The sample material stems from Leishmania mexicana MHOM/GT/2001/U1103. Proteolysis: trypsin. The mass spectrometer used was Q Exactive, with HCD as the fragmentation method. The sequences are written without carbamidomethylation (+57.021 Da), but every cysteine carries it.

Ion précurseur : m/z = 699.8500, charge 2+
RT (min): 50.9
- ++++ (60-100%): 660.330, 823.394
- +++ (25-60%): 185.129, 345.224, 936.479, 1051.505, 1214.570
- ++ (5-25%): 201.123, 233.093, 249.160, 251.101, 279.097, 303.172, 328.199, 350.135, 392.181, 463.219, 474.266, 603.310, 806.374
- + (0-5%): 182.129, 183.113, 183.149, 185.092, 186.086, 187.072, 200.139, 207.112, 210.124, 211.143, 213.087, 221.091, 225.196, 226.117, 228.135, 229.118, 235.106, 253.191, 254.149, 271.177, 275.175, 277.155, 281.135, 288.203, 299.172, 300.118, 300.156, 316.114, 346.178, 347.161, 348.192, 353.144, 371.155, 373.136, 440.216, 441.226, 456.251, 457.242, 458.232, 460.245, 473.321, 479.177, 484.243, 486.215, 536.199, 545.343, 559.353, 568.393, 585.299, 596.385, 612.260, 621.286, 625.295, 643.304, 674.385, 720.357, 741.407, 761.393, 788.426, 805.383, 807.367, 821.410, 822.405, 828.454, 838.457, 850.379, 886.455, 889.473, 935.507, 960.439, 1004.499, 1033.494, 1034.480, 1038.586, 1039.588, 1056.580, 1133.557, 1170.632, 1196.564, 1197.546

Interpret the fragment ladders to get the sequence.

The precursor ion (m/z 699.8500, charge 2+) has a neutral mass of 1397.685 Da.

From a start of water plus a proton (19.018), the y ions read from the C-terminal end:
y2 288.203: +269.185 = possibly L/I + R
y3 345.224: +57.021 = G
y4 474.266: +129.042 = E
y5 603.310: +129.044 = E
y6 660.330: +57.020 = G
y7 823.394: +163.064 = Y
y8 936.479: +113.085 = L/I
y9 1051.505: +115.026 = D
y10 1214.570: +163.065 = Y
Beyond the last y ion, up to the whole peptide (MH+): 184.12 = possibly A + L/I

For the b series, read from the N-terminus and start from a proton (1.007):
b2 185.129: +184.122 = possibly A + L/I
b3 348.192: +163.063 = Y
b4 463.219: +115.027 = D

That gives (184.122 Da)YDLYGEEG(269.185 Da); these steps do not settle the rest. Any L could be I.

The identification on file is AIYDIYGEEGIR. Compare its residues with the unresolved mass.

184.122: AI, 184.121 by calculation
269.185: IR, 269.185 by calculation
Total: 1397.683 Da calculated, 1397.685 Da from the precursor.

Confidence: 0.99
Peaks accounted for: 823.39 = y7; 660.33 = y6; 936.48 = y8; 1214.57 = y10; 1051.51 = y9; 185.13 = b2; 345.22 = y3; 279.10 = internal YD; 474.27 = y4; 463.22 = b4; 392.18 = internal IYD; 201.12 = internal DI-CO; 603.31 = y5; 251.10 = internal YD-CO; 249.16 = internal IY-CO; 806.37 = y7-NH3; 350.14 = internal YGE; 328.20 = y3-NH3; 373.14 = internal GEEG; 348.19 = b3; 457.24 = y4-NH3; 187.07 = internal GE; 229.12 = internal DI; 1033.49 = y9-H2O; 300.16 = internal EGI; 479.18 = internal YGEE; 277.16 = internal IY; 316.11 = internal GEE; 1197.55 = y10-NH3; 288.20 = y2; 221.09 = internal YG; 1196.56 = y10-H2O; 643.30 = y6-NH3; 1034.48 = y9-NH3; 805.38 = y7-H2O; 585.30 = y5-H2O; 271.18 = y2-NH3